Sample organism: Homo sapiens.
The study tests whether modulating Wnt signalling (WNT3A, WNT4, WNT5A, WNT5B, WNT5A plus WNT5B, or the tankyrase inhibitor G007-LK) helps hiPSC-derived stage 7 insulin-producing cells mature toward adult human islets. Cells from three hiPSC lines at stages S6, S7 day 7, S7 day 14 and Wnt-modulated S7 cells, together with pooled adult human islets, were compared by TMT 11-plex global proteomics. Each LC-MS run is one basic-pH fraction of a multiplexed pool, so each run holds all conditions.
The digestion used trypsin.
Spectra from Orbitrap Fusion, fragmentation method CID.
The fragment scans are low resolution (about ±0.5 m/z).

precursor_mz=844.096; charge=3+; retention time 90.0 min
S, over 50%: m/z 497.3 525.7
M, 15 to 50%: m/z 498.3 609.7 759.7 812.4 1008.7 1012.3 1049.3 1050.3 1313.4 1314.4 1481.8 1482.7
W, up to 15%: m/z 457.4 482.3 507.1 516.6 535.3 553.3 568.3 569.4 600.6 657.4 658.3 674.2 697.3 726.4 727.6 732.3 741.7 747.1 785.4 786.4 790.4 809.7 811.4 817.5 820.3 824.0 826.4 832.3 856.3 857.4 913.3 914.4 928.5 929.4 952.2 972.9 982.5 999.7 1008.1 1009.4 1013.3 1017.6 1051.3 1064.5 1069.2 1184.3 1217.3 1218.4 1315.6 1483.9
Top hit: (tmt)-LGGEAGAAGVGDEPAPPEGTAPGPAR
Probability: 0.99
Modified residues: a TMT 6/10/11-plex tag on the N-terminus
Calculated monoisotopic mass: 2529.2662 Da
Share of listed intensity explained: 71%
Backbone bonds with an ion: 12 of 25
Species: Homo sapiens
Observed mass: 2529.266 Da
Residues the ladder does not order: L1-A7, P14-A15, P17-E18, G19-T20, P22-R26
Peak annotations:
ion	m/z
y5	497.3
y5 iso1	498.3
y11^2	525.7
b11^2	535.3
y6	568.3
y6 iso1	569.4
y13^2	609.7
b13^2 or b5	657.4
y14^2	674.2
y8	726.4
y8 iso1	727.6
b15-H2O^2	732.3
y16^2	759.7
b7	785.4
b7 iso1	786.4
b8	856.3
b8 iso1	857.4
b9	913.3
b9 iso1	914.4
y10	952.2
b10	1012.3
b10 iso1	1013.3
b21^2	1017.6
y11	1049.3
y11 iso1	1050.3
b12	1184.3
y13	1217.3
b13	1313.4
b13 iso1	1314.4
b15	1481.8
b15 iso1	1482.7